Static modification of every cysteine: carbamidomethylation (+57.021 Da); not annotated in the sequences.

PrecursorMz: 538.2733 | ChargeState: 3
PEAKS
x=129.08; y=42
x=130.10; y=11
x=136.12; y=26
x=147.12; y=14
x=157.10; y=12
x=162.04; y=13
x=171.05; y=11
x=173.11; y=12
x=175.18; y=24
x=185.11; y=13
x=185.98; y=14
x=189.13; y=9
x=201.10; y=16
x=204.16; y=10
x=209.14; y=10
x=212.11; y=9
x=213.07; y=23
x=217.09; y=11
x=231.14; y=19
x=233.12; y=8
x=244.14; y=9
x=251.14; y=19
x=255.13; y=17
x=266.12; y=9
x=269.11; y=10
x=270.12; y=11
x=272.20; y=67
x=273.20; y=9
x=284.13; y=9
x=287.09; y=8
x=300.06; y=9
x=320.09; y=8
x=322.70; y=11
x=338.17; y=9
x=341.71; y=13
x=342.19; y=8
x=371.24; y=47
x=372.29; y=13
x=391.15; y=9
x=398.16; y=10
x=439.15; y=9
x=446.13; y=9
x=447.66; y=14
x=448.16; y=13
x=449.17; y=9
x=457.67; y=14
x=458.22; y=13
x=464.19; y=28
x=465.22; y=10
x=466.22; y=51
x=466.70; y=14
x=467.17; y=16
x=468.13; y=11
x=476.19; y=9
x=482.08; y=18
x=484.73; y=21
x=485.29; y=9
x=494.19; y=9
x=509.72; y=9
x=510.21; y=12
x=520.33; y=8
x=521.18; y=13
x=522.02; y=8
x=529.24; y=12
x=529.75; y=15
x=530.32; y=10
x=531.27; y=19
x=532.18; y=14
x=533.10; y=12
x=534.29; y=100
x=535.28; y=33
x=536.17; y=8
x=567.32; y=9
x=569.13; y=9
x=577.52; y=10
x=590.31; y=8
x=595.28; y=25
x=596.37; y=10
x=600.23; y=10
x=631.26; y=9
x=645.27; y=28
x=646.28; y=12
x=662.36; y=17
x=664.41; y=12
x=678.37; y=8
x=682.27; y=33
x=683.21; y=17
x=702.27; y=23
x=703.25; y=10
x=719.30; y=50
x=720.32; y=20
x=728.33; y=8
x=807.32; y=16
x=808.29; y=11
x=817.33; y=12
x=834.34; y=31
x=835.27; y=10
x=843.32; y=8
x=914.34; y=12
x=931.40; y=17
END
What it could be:
- TDKHLSPDGQYVPR (confidence 0.99)
PTMs: none
Molecular formula: C70H109N21O23
Error: -1.5 ppm
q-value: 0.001
Protein: Anterior gradient protein 2 homolog (AGR2, O95994)
Position in protein: 114-127
Organism: Homo sapiens
Neutral mass: 1611.798 Da
Termini: one end was not made by the enzyme
Peak annotations: Imm-Y at 136.12, y1-H2O at 157.10, y1 at 175.18, b2 at 217.09, y2 at 272.20, y3 at 371.24, y3 isotope at 372.29, b8 2+ at 447.66, b4-H2O at 464.19, y8 2+ at 466.22, b9 2+ at 476.19, y9 2+ at 509.72, y4 at 534.29, y4 isotope at 535.28, b5 at 595.28, b5 isotope at 596.37, y5-NH3 at 645.27, y5-NH3 isotope at 646.28, y5 at 662.36, b6 at 682.27, b6 isotope at 683.21, y6 at 719.30, y6 isotope at 720.32, y7 at 834.34, y7 isotope at 835.27, y8 at 931.40

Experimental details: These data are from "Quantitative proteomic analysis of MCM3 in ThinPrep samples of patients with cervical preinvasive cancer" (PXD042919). Source organism: Homo sapiens. Recorded for this sample: material: cervical cytology cells (ThinPrep liquid-based sample); method: Orbitrap Fusion Lumos, DDA. The sample was digested using trypsin. Low-resolution MS/MS; allow 0.5 m/z on fragment masses.